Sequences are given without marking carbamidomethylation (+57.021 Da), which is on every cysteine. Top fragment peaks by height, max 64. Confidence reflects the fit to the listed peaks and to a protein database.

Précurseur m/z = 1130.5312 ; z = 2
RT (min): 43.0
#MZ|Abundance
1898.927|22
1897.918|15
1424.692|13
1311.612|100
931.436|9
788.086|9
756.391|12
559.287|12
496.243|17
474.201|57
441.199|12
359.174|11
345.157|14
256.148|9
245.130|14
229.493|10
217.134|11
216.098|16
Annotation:
- y4, 496.243
- y6 +FI, 756.391
- y11, 1311.612
- y12 +I, 1424.692
- y16, 1897.918
- b2 +NT, 216.098
- b3-H2O, 345.157
- b8-H2O, 931.436
- FP-CO internal, 217.134
- FP internal, 245.130
- PFN internal, 359.174
- PLDD internal, 441.199
- PFND internal, 474.201
- y16 iso1, 1898.927
Best candidate: NTFPFNDIPLDDDFIYGEK
Est. probability: 0.90
Modified residues: none | Elemental formula: C105H146N22O34 | Share of listed intensity explained: 89% | Bonds covered: 6 of 18 | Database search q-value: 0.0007 | Observed mass: 2259.048 Da

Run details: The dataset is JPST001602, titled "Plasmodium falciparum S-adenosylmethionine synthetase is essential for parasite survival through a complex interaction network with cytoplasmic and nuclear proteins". Sample conditions: organism: Plasmodium falciparum; strain: NF54; extract: streptavidin pull-down of biotinylated proteins; method: nanoLC-MS/MS Orbitrap Exploris 480 DDA positive mode. Enzyme used for proteolysis: trypsin. Fragmentation: HCD.